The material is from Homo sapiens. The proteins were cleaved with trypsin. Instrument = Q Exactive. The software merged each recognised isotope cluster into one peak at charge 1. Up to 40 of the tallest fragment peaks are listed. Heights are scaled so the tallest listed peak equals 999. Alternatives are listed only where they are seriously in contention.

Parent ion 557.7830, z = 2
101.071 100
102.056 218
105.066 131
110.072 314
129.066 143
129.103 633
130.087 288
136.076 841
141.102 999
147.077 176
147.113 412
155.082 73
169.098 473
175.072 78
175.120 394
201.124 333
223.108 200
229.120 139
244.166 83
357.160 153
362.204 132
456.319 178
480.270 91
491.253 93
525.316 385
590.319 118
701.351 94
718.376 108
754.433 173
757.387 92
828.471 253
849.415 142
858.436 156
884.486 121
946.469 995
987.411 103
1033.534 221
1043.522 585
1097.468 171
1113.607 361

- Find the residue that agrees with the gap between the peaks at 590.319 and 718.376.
  That is a gap of 128.057, so it matches glutamine (Q) (residue mass 128.059).

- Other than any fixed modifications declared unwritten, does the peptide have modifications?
  Negative.

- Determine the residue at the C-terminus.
  K, lysine.

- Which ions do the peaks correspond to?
  y1 +K: 147.113
y4 +GSA: 362.204
y6 +VE: 590.319
y7 +Q: 718.376
y8 +M: 849.415
y9 +P: 946.469
y10 +P: 1043.522
b2 +AP: 169.098
y1-18: 129.103
y1-17: 130.087
y2-17: 201.124
y7-17: 701.351
a2: 141.102
internal VE: 229.120
internal PMQ: 357.160
imm Q: 101.071
imm E: 102.056

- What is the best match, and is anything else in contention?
  APPMQVEGSAK
Match confidence: 0.99

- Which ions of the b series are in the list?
  b2.

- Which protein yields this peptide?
  Histone-lysine N-methyltransferase 2A (KMT2A, Q03164), residues 2500 to 2510.

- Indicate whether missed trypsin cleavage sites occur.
  Zero missed sites.